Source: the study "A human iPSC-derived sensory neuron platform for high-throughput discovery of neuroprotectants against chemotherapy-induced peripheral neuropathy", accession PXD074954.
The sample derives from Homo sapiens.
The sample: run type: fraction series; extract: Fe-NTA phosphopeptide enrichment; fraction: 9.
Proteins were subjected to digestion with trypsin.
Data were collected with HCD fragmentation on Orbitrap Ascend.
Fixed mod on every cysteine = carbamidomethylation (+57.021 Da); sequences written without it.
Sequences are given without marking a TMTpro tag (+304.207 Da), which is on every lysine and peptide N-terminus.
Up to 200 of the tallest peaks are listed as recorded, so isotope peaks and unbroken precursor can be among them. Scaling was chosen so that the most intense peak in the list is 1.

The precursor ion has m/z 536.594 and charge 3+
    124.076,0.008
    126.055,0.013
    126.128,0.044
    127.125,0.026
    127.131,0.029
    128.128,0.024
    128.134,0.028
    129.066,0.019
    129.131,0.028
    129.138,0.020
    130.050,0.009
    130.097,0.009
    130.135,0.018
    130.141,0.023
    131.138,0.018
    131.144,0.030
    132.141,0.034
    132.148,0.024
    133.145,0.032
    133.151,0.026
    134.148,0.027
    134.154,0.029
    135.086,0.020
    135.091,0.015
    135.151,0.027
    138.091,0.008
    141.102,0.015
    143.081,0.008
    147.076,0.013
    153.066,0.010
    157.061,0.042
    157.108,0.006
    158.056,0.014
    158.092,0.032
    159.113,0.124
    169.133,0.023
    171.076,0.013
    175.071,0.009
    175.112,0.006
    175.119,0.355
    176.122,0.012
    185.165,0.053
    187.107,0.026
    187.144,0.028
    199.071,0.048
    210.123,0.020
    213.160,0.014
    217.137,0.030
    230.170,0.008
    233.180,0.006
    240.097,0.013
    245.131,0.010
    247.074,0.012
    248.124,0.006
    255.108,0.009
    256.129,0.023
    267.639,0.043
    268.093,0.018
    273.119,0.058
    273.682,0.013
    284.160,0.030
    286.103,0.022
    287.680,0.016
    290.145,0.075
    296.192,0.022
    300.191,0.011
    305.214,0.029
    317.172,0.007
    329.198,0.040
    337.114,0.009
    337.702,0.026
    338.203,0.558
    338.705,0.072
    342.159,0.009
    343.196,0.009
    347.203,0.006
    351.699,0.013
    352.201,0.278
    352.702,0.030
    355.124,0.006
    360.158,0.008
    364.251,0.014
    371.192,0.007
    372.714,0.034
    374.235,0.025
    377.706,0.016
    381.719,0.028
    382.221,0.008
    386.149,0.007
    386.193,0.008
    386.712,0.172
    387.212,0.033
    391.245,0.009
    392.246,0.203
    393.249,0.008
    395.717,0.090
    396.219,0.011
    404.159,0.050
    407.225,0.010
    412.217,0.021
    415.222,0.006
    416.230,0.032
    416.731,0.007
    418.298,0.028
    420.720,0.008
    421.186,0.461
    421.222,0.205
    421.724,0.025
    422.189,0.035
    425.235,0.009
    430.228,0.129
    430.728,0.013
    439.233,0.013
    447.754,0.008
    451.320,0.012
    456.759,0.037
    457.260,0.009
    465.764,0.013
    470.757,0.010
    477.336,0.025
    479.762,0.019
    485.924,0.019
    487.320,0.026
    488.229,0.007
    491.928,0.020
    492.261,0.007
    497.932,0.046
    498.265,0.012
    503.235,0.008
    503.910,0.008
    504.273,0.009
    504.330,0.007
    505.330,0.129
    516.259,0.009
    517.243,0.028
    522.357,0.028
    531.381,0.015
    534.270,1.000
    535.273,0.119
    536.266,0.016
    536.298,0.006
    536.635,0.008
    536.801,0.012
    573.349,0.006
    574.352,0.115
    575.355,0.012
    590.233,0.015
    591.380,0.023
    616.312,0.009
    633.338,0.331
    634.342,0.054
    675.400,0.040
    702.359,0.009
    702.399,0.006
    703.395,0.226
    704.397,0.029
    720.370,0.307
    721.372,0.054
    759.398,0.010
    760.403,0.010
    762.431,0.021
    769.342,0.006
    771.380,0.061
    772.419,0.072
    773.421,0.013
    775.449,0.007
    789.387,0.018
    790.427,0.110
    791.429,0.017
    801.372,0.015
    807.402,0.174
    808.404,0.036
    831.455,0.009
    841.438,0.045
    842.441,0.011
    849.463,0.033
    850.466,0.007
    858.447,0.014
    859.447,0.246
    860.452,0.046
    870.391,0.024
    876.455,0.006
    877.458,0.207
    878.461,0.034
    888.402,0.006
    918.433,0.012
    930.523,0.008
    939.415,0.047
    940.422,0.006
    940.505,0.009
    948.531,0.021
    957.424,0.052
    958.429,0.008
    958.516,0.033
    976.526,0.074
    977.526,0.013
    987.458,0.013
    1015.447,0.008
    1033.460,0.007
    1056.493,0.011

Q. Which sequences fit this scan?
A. {"SLS(+79.97)ESSVIMDR": "99%"}

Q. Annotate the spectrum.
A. 126.128 reporter, 127.125 reporter, 127.131 reporter, 128.128 reporter, 128.134 reporter, 129.131 reporter, 129.138 reporter, 130.135 reporter, 130.141 reporter, 131.138 reporter, 131.144 reporter, 132.141 reporter, 132.148 reporter, 133.145 reporter, 133.151 reporter, 134.148 reporter, 134.154 reporter, 135.151 reporter, 147.076 SS-CO internal, 157.061 SS-H2O internal, 157.108 y1-H2O, 158.092 y1-NH3, 159.113 SV-CO internal, 175.071 SS internal, 175.119 y1, 176.122 y1+i, 185.165 VI-CO internal, 187.107 SV internal, 213.160 VI internal, 217.137 IM-CO internal, 245.131 IM internal, 247.074 MD internal, 267.639 y4(2+), 273.119 y2-NH3, 290.145 y2, 300.191 SVI internal, 305.214 intact tag, 317.172 y5(2+), 360.158 IMD internal, 364.251 a1, 392.246 b1, 393.249 b1+i, 404.159 y3-NH3, 421.186 y3, 422.189 y3+i, 477.336 a2, 487.320 b2-H2O, 503.235 y9-H3PO4(2+), 505.330 b2, 516.259 y4-H2O, 517.243 y4-NH3, 534.270 y4, 535.273 y4+i, 574.352 b3-H3PO4, 575.355 b3-H3PO4+i, 616.312 y5-NH3, 633.338 y5, 634.342 y5+i, 702.359 y6-H2O, 703.395 b4-H3PO4, 704.397 b4-H3PO4+i, 720.370 y6, 721.372 y6+i, 789.387 y7-H2O, 790.427 b5-H3PO4, 791.429 b5-H3PO4+i, 801.372 b4, 807.402 y7, 808.404 y7+i, 870.391 b5-H2O, 877.458 b6-H3PO4, 878.461 b6-H3PO4+i, 888.402 b5, 918.433 y8-H2O, 957.424 b6-H2O, 958.429 b6-H2O+i, 976.526 b7-H3PO4, 977.526 b7-H3PO4+i, 1056.493 b7-H2O

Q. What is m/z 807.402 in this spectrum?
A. mz=807.402; ion=y7; description=the last 7 residues (SSVIMDR), charge 1+

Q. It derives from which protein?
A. Zinc finger protein 106 (ZNF106, Q9H2Y7), residues 859 to 869.